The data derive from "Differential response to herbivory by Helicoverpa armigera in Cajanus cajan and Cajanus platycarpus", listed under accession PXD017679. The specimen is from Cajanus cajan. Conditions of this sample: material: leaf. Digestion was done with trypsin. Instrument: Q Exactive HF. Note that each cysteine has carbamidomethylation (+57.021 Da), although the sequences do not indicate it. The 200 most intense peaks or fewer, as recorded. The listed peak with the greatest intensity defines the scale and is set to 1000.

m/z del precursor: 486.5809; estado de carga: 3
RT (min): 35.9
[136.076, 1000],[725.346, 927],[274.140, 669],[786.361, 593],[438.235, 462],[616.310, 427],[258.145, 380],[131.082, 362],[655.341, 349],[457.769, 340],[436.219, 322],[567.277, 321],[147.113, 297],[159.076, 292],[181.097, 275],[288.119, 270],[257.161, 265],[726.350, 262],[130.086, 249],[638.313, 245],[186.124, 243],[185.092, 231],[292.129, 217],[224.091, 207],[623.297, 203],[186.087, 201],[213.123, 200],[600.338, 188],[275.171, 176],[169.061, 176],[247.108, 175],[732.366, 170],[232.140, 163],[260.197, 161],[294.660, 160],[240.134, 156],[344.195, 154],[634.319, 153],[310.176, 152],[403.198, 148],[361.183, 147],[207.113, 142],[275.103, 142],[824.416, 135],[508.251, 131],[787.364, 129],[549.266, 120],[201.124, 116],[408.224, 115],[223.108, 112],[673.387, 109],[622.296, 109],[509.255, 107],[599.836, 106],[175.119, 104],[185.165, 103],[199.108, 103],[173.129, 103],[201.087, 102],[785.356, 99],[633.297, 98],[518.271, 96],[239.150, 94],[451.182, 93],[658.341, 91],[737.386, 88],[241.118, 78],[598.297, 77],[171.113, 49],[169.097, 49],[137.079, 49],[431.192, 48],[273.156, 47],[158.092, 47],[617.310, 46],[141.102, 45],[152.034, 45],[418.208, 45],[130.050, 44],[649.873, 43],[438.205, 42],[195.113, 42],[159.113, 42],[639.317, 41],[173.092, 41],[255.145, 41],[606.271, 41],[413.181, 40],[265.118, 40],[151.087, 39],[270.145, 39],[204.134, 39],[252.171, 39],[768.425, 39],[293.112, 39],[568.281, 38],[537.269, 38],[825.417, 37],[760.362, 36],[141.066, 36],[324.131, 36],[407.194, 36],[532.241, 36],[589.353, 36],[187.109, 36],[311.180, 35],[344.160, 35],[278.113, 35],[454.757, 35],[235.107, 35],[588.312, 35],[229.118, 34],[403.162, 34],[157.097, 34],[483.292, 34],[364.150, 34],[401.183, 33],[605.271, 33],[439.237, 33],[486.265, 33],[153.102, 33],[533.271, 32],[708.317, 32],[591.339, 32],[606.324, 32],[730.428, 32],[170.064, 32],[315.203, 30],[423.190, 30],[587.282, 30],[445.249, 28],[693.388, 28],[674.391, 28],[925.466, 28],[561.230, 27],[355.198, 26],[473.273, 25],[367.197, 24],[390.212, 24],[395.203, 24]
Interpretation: unidentified
Precursor neutral mass: 1456.721 Da